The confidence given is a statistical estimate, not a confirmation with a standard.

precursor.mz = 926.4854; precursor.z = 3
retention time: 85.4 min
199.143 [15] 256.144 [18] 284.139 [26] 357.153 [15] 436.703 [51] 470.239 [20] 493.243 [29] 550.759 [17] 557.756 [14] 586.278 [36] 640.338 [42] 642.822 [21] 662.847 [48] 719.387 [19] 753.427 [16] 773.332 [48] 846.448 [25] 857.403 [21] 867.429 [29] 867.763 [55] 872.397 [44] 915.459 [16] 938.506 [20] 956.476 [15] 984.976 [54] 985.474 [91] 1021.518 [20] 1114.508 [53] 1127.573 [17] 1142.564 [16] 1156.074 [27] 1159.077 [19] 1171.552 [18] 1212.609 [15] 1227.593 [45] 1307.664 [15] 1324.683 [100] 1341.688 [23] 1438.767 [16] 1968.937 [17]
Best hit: VVWDEEVQELILPSTTGQLGILSNH (high)
Theoretical neutral mass: 2776.4283 Da | Intensity explained: 43% | Backbone bonds with an ion: 12 of 24 | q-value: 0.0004 | Species: Synechocystis sp. | Observed mass: 2776.434 Da | Order taken from the database: W3-V7, P13-T16, G17-Q18, G20-I21, S23-H25
Peak identities:
* 199.143 = b2
* 357.153 = y3
* 470.239 = y4
* 640.338 = y6
* 662.847 = y13^2
* 719.387 = y14^2
* 753.427 = y7
* 857.403 = b7
* 938.506 = y9
* 985.474 = b8
* 1114.508 = b9
* 1227.593 = b10
* 1307.664 = y13-17
* 1324.683 = y13

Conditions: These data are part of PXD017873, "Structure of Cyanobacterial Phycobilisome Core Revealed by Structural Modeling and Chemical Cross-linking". The sample derives from Synechocystis sp. PCC 6803 substr. GT-S. Sample conditions: treatment: BS3 chemical cross-linking. Protease: trypsin. Instrument = Q Exactive HF.